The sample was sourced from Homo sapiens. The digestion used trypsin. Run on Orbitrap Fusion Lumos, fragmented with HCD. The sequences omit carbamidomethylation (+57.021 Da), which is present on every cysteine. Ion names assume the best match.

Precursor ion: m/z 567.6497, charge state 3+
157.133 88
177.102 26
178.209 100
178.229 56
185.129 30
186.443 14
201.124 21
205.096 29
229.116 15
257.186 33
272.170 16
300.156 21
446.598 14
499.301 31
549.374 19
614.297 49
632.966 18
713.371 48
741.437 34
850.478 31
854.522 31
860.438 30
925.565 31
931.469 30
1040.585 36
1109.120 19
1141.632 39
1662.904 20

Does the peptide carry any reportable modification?
Yes. To report: a diglycine remnant of ubiquitin on K10.

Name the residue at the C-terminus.
Arginine, written R.

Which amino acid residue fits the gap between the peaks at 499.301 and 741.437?
The gap equals 242.136 and corresponds to lysine (K) with a diglycine remnant of ubiquitin, which has a residue mass of 242.138.

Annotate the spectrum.
a2: 157.133
b2: 185.129
y2: 272.170
b3: 300.156
y4: 499.301
y5: 741.437
y6: 854.522
y7: 925.565
y8: 1040.585
y9: 1141.632

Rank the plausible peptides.
1. AIDLFTDAIK(+114.04)LNPR (0.99)

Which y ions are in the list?
y2, y4, y5, y6, y7, y8 and y9.

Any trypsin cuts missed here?
It has none.

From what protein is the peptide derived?
Putative protein FAM10A4 (ST13P4, Q8IZP2), residues 129 to 142 (shared; other genes: 2).